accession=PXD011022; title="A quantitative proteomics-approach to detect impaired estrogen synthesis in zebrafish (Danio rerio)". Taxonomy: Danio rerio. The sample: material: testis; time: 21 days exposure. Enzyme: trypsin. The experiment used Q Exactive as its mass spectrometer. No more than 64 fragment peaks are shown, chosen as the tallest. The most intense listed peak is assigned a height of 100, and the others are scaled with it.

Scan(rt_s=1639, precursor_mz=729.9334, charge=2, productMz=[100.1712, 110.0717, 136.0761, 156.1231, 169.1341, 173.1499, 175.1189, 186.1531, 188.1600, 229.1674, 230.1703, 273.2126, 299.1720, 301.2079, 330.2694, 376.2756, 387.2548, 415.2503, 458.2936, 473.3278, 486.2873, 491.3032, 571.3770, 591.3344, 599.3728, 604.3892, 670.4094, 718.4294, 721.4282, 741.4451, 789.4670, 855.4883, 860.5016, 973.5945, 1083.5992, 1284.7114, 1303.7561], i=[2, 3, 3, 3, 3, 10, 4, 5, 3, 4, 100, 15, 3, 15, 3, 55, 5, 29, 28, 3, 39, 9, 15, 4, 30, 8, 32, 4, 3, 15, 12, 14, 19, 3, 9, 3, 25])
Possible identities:
1. (+229.16)-ANALAANLDK(+229.16) | secure
Formula: C58[13C]8H113N15[15N]2O19; Calculated mass: 1457.8608 Da; Precursor mass error: -5.8 ppm; Precursor neutral mass: 1457.852 Da
Assigned peaks:
intact tag: 230.1703
a_1: 273.2126
internal-NAL: 299.1720
b_1: 301.2079
y_1: 376.2756
a_2: 387.2548
b_2: 415.2503
a_3: 458.2936
b_3: 486.2873
y_2: 491.3032
a_4: 571.3770
b_4: 599.3728
y_3: 604.3892
b_5: 670.4094
y_4: 718.4294
prec-NH3++: 721.4282
b_6: 741.4451
y_5: 789.4670
b_7: 855.4883
y_6: 860.5016
y_7: 973.5945
b_9: 1083.5992